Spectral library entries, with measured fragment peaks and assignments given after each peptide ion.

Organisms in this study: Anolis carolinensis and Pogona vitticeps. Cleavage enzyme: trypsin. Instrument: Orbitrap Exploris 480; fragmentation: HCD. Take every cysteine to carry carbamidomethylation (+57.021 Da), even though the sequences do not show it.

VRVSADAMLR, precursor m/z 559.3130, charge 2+
110.072, 13
112.087, 5 (immonium R-NH3)
115.087, 7
120.081, 13
127.087, 19
129.103, 36
131.082, 10
136.076, 15
147.114, 9
149.470, 6
155.082, 11
158.093, 15 (y1-NH3)
173.093, 9
175.120, 68 (y1)
185.130, 7
197.129, 7
226.088, 13
226.117, 11
226.156, 6
239.152, 46 (b2-NH3)
244.166, 6
256.177, 12 (b2)
271.179, 10 (y2-NH3)
339.360, 5
490.282, 83 (y4)
501.266, 11 (y9-NH3 2+)
501.489, 5
531.294, 11
539.319, 7
550.305, 20 (precursor-H2O 2+)
561.775, 8
628.344, 100 (b6)
668.841, 8
676.352, 6 (y6)
696.845, 25
697.356, 12
699.381, 34 (b7)
734.394, 6
763.376, 35 (y7)
802.428, 17 (a8)
830.424, 44 (b8)
862.450, 66 (y8)
915.512, 32 (a9)
943.505, 28 (b9)
959.598, 6
961.516, 8
1001.526, 13 (y9-NH3)
Confidence: 99%

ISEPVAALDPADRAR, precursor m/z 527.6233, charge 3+
120.081, 8
129.103, 5
143.081, 6 (AA internal)
152.178, 4
155.118, 4
169.134, 25 (PV-CO internal)
171.077, 8
173.129, 11 (a2)
175.120, 12 (y1)
181.097, 6
183.114, 20 (b2-H2O)
197.129, 14 (PV internal)
199.073, 8
201.125, 10 (b2)
226.094, 10
258.527, 5
268.165, 11 (PVA internal)
312.155, 10 (b3-H2O)
328.505, 5
339.206, 10 (PVAA internal)
343.192, 100 (y6 2+)
399.245, 9
402.258, 7 (y3)
413.208, 6
417.899, 9 (y12 3+)
432.011, 4
457.247, 7 (y8 2+)
483.745, 6
492.258, 13
492.764, 14 (y9 2+)
519.267, 5
529.276, 6
556.279, 6
567.313, 12 (PVAALD internal)
577.812, 21 (y11 2+)
578.322, 10
618.331, 7
620.845, 7
626.345, 83 (y12 2+)
667.368, 12 (y6-H2O)
668.350, 15 (b7)
681.858, 6 (y13-H2O 2+)
685.374, 37 (y6)
686.369, 7
690.869, 14 (y13 2+)
734.380, 56 (y14 2+)
755.374, 5
827.379, 4
970.726, 5
1038.541, 6 (y10-NH3)
Confidence: 99%